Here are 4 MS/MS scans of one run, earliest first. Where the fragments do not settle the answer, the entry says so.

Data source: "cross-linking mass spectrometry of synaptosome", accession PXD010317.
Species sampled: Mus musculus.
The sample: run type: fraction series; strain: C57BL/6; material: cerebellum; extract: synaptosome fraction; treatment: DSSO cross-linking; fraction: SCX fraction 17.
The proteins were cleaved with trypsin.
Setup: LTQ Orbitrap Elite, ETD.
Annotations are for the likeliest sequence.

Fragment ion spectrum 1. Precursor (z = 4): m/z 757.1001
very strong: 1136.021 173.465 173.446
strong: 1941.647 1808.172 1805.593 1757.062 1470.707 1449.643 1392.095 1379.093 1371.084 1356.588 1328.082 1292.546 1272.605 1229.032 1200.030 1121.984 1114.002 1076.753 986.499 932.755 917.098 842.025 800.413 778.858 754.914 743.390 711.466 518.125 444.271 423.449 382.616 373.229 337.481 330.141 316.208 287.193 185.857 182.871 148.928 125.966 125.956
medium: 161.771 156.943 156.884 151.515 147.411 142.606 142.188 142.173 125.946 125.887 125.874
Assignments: z2 287.193 | z16(2+) 778.858 | z26(2+) 1114.002 | c3 316.208 | c4 373.229 | c5 444.271 | c10 743.390 | c11 800.413 | c21 1470.707
Ranked matches:
* RAAGAAGGGGGEGGGGGGGAANPAGGDSAVAGDEERK [tentative]

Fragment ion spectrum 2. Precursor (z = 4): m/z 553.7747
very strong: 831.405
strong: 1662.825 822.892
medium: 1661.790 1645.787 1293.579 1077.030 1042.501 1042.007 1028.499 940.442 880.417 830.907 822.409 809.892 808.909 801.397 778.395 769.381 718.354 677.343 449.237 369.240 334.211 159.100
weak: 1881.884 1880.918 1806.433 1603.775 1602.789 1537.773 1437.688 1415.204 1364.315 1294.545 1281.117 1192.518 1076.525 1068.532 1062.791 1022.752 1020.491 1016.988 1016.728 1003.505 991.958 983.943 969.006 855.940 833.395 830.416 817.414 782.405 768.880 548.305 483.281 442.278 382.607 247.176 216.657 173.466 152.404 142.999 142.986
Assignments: z13(2+) 718.354 | z14(2+) 768.880 | z15(2+) 833.395 | z17(2+) 940.442 | z18(2+) 983.943 | c2 247.176 | c3 334.211 | c4 449.237 | c5 548.305 | c6 677.343 | c7 778.395 | c19(2+) 1042.007 | z14(2+) 13C 769.381 | c19(2+) 13C 1042.501
Ranked matches:
* KTSDVETM[Oxidation]SSQSALALDERK [fairly confident]
Chemical formula: C89H154N26O37S | Matched intensity: 20% | Protein: Microtubule-associated protein 1B (Map1b, P14873) | Position in protein: 1472-1491

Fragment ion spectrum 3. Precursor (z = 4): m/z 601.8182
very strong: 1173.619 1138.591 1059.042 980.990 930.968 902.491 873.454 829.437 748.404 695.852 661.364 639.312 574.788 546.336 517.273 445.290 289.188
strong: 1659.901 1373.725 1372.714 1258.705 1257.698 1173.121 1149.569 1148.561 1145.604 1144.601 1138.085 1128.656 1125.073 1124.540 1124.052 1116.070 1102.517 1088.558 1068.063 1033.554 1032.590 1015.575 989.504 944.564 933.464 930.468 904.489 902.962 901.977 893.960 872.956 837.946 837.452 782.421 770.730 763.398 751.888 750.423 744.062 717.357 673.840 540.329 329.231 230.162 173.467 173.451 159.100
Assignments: y9 944.564 | z2 230.162 | z3 329.231 | z5 540.329 | z10 1015.575 | z11 1128.656 | z12 1257.698 | z13 1372.714 | z15(2+) 829.437 | z16(2+) 872.956 | z17(2+) 930.468 | z18(2+) 980.990 | z19(2+) 1059.042 | z20(3+) 744.062 | c3 289.188 | c4 445.290 | c5 546.336 | c6 661.364 | c7 748.404 | c8 904.489 | c9 1033.554 | c9(2+) 517.273 | c10 1148.561 | c10(2+) 574.788 | c11(2+) 639.312 | c12(2+) 695.852 | c17(2+) 933.464 | c20(2+) 1088.558 | c21(2+) 1138.085 | z12+H 1258.705 | z13+H 1373.725 | z16(2+) 13C 873.454 | z17(2+) 13C 930.968 | c21(2+) 13C 1138.591
Ranked matches:
* TGIRTDSREDEISPPPPNPVVK [confident]
Chemical formula: C103H170N30O36 | Matched intensity: 64% | Protein: cAMP-dependent protein kinase type I-alpha regulatory subunit (Prkar1a, Q9DBC7) | Position in protein: 71-92

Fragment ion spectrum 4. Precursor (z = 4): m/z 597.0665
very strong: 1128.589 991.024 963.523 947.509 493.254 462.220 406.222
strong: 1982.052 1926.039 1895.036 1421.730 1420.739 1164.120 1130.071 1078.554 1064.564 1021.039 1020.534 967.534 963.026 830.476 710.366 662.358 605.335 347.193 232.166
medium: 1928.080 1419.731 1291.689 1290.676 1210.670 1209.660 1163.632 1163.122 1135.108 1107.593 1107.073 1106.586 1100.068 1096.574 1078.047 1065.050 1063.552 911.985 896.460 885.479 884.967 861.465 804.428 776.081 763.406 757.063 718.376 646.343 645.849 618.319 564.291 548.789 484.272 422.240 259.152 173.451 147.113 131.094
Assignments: y1 147.113 | y4 422.240 | z1 131.094 | z3 259.152 | z4 406.222 | z5 493.254 | z6 564.291 | z9 861.465 | z11 1063.552 | z13 1290.676 | z13(2+) 645.849 | z14 1419.731 | z14(2+) 710.366 | z17(2+) 884.967 | z18(2+) 963.026 | z19(2+) 1020.534 | z20(2+) 1078.047 | c2 232.166 | c3 347.193 | c4 462.220 | c5 618.319 | c7 830.476 | c8 967.534 | c8(2+) 484.272 | c9 1096.574 | c9(2+) 548.789 | c10 1209.660 | c10(2+) 605.335 | c11(2+) 662.358 | c13(2+) 763.406 | c16(2+) 911.985 | c17(2+) 947.509 | c18(2+) 991.024 | c19(2+) 1064.564 | c20(2+) 1100.068 | c21(2+) 1128.589 | z13+H 1291.689 | z14+H 1420.739 | z18+H 1926.039 | z18(2+) 13C 963.523 | z19(2+) 13C 1021.039 | z20(2+) 13C 1078.554 | c10 13C 1210.670 | z14+H 13C 1421.730
Ranked matches:
* TIDDRIVHELNTTVPTASFAGK [confident]
Chemical formula: C104H169N29O35 | Matched intensity: 83% | Protein: Protein MIX23 (Mix23, Q8R3Q6) | Position in protein: 25-46